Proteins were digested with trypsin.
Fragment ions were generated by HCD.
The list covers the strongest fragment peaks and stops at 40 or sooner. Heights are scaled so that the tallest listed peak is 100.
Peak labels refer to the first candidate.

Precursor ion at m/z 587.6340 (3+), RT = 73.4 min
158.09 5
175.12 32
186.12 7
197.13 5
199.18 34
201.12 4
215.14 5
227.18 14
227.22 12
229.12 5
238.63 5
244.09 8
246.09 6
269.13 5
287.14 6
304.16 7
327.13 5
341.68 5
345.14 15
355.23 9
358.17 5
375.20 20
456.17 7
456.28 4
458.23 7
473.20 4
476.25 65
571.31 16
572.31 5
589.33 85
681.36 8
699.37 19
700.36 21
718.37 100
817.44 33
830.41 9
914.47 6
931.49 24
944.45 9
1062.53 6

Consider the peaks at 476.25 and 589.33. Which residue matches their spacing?
It works out to 113.08, which fits leucine or isoleucine (L/I) (residue mass 113.08).

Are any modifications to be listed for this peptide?
No, nothing to report.

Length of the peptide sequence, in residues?
Residues: 15.

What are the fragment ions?
y1 (175.12), y2 (304.16), y3 (375.20), y4 (476.25), y4^2+ (238.63), y5 (589.33), y6 (718.37), y7 (817.44), y8 (931.49), y9 (1062.53), b2 (227.18), b3 (355.23), b4 (456.28), b5 (571.31), b6 (699.37), b7 (830.41), b8 (944.45), y1-17 (158.09), y2-17 (287.14), y3-17 (358.17), y5-17 (572.31), y6-18 (700.36), y8-17 (914.47), b6-18 (681.36), a2 (199.18), int(LT-18) (197.13), int(VE-28) (201.12), int(LT) (215.14), int(VE) (229.12), int(DQ) (244.09), int(MN) (246.09), int(QTD-18) (327.13), int(QTD) (345.14), int(QTDQ) (473.20)

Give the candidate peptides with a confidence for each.
LLQTDQMNVELTAER (prob. 99%)

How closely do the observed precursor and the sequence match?
The computed m/z is 587.6331; the error is therefore +1.5 ppm.

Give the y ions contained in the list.
y1, y2, y3, y4, y5, y6, y7, y8 and y9.

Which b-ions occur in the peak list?
b2, b3, b4, b5, b6, b7 and b8.

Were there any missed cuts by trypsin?
No site was missed.